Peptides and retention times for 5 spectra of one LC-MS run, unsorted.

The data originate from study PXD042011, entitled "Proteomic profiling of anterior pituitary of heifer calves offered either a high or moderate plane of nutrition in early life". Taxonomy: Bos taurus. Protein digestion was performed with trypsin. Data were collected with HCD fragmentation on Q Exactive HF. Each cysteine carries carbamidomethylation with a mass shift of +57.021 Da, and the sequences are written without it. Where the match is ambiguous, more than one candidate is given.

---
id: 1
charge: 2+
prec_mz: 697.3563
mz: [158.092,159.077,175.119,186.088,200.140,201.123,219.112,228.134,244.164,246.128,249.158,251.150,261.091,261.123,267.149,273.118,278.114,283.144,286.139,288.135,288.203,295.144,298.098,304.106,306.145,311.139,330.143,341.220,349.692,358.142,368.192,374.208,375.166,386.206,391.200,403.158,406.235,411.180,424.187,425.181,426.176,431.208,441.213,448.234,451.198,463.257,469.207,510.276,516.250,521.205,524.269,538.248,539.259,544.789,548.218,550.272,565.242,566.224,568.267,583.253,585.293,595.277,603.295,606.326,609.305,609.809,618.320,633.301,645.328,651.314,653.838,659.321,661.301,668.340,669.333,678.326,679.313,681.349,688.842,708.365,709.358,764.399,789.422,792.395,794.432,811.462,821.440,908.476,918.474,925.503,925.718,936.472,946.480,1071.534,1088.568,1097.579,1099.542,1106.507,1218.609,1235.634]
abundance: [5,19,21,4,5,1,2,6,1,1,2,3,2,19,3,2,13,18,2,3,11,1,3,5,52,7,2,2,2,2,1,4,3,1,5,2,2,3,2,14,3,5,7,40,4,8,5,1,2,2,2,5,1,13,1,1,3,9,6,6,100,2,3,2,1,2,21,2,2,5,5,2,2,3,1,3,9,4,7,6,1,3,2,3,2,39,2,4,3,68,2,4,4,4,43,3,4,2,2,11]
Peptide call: SAFYNLLHCLR
Reliability: very strong, 99%
Labelled peaks:
158.092	y1-NH3
159.077	b2
175.119	y1
200.140	internal-NL-CO
219.112	internal-AF
228.134	internal-NL
251.150	internal-LH
278.114	internal-YN
283.144	internal-FY-CO
288.135	b3-H2O
288.203	y2
298.098	internal-HC
306.145	b3
311.139	internal-FY
341.220	internal-NLL
349.692	y5++
391.200	internal-YNL
406.235	y6++
411.180	internal-LHC
425.181	internal-FYN
431.208	y3-NH3
441.213	a4
448.234	y3
451.198	b4-H2O
463.257	y7++
469.207	b4
524.269	internal-LLHC
544.789	y8++
565.242	b5-H2O
566.224	b5-NH3
568.267	y4-NH3
583.253	b5
585.293	y4
609.809	y9-NH3++
618.320	y9++
645.328	y10-NH3++
653.838	y10++
678.326	b6-H2O
679.313	b6-NH3
681.349	y5-NH3
688.842	precursor-NH3++
792.395	b7-NH3
794.432	y6-NH3
811.462	y6
908.476	y7-NH3
925.503	y7
946.480	b8
1071.534	y8-NH3
1088.568	y8
1106.507	b9
1218.609	y9-NH3
1235.634	y9
Recorded at 80.2 min

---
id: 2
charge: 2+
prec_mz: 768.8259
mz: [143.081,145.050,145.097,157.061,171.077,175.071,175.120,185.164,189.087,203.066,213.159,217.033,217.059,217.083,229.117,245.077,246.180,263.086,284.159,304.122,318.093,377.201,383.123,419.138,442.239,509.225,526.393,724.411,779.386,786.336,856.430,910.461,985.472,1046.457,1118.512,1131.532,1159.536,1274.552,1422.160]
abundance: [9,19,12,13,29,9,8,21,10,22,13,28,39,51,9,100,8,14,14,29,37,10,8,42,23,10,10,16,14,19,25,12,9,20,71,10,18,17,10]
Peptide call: SDDTPNRPYLDED
Reliability: very strong, 99%
Labelled peaks:
175.071	a2
189.087	internal-DT-CO
203.066	b2
217.083	internal-DT
229.117	internal-LD
245.077	y2-H2O
263.086	y2
318.093	b3
419.138	b4
786.336	b7
1046.457	b9
1118.512	y9
1159.536	b10
1274.552	b11
Recorded at 26.8 min

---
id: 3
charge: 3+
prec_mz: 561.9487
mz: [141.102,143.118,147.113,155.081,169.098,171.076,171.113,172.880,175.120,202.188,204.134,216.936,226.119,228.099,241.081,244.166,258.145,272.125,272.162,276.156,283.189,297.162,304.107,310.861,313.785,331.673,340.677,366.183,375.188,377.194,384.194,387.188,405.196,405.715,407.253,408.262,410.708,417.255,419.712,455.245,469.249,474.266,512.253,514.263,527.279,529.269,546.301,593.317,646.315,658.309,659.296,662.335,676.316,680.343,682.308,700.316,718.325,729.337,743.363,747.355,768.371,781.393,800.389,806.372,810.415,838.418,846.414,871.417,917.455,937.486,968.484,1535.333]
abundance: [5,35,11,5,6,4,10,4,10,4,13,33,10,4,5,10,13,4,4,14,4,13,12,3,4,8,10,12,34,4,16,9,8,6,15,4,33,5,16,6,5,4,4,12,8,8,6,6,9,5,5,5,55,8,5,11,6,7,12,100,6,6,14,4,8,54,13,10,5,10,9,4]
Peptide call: RLHEGSSAVAN(deam)GVEEK
Reliability: strong, 90%
Labelled peaks:
143.118	internal-AV-CO
147.113	y1
171.113	internal-AV
258.145	y2-H2O
272.125	internal-N(deam)GV
276.156	y2
297.162	b5++
331.673	b6-H2O++
340.677	b6++
375.188	b7-H2O++
384.194	b7++
387.188	y3-H2O
405.196	y3
407.253	b3
410.708	b8-H2O++
419.712	b8++
469.249	b9++
593.317	b5
658.309	y6-H2O
659.296	y6-NH3
662.335	b6-H2O
676.316	y6
680.343	b6
729.337	y7-H2O
747.355	y7
838.418	b8
846.414	y8
917.455	y9
937.486	b9
Recorded at 13.9 min

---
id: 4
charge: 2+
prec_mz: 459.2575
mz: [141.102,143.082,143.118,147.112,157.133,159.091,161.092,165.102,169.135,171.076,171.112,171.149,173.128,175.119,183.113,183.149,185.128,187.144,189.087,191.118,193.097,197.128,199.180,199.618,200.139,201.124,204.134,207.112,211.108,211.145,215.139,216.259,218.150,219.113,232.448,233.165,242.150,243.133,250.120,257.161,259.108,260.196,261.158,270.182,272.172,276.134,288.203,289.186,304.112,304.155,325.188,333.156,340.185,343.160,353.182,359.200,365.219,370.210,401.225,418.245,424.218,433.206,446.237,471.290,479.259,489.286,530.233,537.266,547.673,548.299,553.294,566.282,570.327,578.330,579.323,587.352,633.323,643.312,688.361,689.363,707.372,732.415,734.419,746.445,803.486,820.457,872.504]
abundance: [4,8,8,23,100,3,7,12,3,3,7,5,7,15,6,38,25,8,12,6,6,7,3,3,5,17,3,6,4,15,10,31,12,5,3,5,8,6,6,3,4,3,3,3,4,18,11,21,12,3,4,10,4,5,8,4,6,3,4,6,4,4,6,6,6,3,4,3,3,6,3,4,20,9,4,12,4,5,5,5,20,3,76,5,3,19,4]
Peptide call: PLEVNFAK
Reliability: very strong, 99%
Labelled peaks:
147.112	y1
183.149	a2
200.139	y2-H2O
201.124	y2-NH3
211.145	b2
218.150	y2
333.156	internal-NFA
340.185	b3
343.160	internal-EVN
365.219	y3
479.259	y4
553.294	b5
578.330	y5
689.363	y6-H2O
707.372	y6
820.457	y7
Recorded at 41.5 min

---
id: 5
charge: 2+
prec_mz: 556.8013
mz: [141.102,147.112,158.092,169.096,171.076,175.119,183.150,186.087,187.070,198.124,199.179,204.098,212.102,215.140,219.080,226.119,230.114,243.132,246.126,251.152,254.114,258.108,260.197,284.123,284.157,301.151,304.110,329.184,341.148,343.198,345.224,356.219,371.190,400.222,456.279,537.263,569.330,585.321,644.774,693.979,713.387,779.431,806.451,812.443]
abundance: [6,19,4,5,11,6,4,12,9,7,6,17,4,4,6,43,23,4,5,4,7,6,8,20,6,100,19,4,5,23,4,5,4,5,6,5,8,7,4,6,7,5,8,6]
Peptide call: TQLLEQVPQG
Reliability: very strong, 99%
Labelled peaks:
186.087	y2-H2O
187.070	y2-NH3
198.124	internal-PQ-CO
204.098	y2
212.102	b2-H2O
215.140	internal-LE-CO
226.119	internal-PQ
230.114	b2
243.132	internal-LE
258.108	internal-EQ
284.123	y3-NH3
301.151	y3
343.198	b3
356.219	internal-LLE
371.190	internal-LEQ
400.222	y4
456.279	b4
585.321	b5
713.387	b6
812.443	b7
Recorded at 47.5 min